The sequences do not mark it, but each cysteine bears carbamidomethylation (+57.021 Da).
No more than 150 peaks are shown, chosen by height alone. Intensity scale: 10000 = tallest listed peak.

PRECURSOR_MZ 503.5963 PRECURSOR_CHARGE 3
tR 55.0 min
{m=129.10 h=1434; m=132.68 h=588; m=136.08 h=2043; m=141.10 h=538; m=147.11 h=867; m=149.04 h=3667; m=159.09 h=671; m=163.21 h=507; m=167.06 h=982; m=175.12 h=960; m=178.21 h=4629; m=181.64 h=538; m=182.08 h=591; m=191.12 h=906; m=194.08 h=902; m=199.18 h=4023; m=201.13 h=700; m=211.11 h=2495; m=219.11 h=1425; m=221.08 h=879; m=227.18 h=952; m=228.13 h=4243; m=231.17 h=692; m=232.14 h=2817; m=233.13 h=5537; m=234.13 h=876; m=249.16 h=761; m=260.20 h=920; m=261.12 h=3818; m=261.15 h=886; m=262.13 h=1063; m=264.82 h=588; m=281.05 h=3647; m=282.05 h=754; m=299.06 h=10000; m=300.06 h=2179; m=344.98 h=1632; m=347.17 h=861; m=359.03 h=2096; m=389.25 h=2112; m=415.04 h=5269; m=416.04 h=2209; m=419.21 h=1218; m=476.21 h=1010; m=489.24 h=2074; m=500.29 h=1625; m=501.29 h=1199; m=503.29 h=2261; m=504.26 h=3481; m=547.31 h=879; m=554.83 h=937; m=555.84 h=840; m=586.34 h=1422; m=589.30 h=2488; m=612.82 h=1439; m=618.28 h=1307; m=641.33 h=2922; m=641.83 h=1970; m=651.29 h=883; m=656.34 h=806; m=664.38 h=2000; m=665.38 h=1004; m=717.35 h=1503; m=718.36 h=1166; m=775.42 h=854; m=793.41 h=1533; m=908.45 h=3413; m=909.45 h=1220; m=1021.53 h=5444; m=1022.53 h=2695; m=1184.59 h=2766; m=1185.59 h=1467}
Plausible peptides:
1. VQPYLDEFQK(+114.04)K (98%)
Modifications: a diglycine remnant of ubiquitin on K10
Chemical formula: C69H105N17O21
Monoisotopic mass: 1507.7671 Da
Precursor mass error: -0.0 ppm
Explained intensity: 32%
Bonds covered: 8 of 10
Source protein: Apolipoprotein A-I (APOA1, P15497)
Location: 120-130
Protein's organism: Bos taurus
Peak assignments:
129.10: y1-18
136.08: Y immonium
147.11: y1
211.11: b2-17
228.13: b2
389.25: y2
489.24: int PYLD
500.29: y3-17
618.28: int PYLDE
641.33: y9^2
664.38: y4
665.38: y4 13C
775.42: y5-18
793.41: y5
908.45: y6
909.45: y6 13C
1021.53: y7
1022.53: y7 13C
1184.59: y8
1185.59: y8 13C

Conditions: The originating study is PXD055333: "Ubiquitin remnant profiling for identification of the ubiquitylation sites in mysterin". Species: Homo sapiens. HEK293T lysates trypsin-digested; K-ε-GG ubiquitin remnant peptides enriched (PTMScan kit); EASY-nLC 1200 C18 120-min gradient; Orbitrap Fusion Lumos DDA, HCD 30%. Recorded for this sample: strain: HEK293T; material: cells; genotype: mysterin RING finger mutant (H4014N) overexpression; extract: K-ε-GG ubiquitin remnant peptide enrichment. Proteins were digested with trypsin. Spectra were acquired by HCD fragmentation; the instrument was Orbitrap Fusion Lumos.